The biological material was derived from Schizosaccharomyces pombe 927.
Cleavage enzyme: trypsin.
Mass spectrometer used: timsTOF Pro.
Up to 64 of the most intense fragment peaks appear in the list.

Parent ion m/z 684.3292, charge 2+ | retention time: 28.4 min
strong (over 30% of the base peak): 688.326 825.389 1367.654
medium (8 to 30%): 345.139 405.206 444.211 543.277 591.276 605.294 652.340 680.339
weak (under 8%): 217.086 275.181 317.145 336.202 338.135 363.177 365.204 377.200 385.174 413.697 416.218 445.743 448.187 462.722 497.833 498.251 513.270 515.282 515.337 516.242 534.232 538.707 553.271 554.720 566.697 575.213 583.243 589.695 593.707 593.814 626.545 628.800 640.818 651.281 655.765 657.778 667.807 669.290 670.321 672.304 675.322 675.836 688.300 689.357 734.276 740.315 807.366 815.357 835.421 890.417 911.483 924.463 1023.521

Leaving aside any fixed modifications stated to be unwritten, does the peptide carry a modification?
No modifications to list.

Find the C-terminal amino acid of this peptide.
That is arginine (R).

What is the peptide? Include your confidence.
SAGEVVHPGETER
Estimated confidence: very high, 99%

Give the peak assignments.
405.21,y3
591.28,y5
688.33,y6
825.39,y7
924.46,y8
462.72,y8(2+)
1023.52,y9
605.29,y11(2+)
640.82,y12(2+)
345.14,b4
444.21,b5
543.28,b6
680.34,b7
516.24,y4-H2O
670.32,y6-H2O
807.37,y7-H2O
317.15,a4
515.28,a6
652.34,a7
675.32,precursor-H2O(2+)
1367.65,precursor
336.20,internal VVH
385.17,internal PGET

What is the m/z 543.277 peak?
m/z 543.277: b6, the first 6 residues (SAGEVV), charge 1+.

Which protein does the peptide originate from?
DnaJ-related protein spj1 (spj1, O94625), residues 312 to 324.

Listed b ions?
b4, b5, b6 and b7.

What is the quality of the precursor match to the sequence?
The deviation from the calculated m/z of 684.3311 is -2.8 ppm.